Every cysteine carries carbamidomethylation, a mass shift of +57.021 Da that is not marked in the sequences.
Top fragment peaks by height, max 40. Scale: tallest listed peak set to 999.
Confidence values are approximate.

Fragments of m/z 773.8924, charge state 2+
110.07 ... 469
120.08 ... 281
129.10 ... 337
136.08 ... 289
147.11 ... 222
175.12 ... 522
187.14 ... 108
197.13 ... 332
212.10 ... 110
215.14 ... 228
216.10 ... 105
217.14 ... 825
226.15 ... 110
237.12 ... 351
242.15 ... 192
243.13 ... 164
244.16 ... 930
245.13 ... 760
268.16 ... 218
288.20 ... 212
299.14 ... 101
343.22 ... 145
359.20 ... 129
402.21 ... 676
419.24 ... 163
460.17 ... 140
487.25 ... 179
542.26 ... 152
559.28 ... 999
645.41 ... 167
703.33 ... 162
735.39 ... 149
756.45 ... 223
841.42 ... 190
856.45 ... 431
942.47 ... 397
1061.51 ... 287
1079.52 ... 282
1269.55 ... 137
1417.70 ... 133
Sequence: LTAANGYPSIPNSNK
Probability: 90%
Chemical formula: C67H107N19O23
Explained intensity: 28%
Neutral mass: 1545.770 Da
Order not fixed by the main ion series: L1-T2, A3-Y7, P8-I10, P11-N14
Peak assignments:
  129.10 y1-H2O
  136.08 Y immonium
  147.11 y1
  187.14 a2
  197.13 b2-H2O
  215.14 b2
  268.16 b3-H2O
  299.14 int. PNS
  542.26 y5-NH3
  559.28 y5
  856.45 y8

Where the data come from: The sample was sourced from Schistosoma mansoni. Cleaved with trypsin.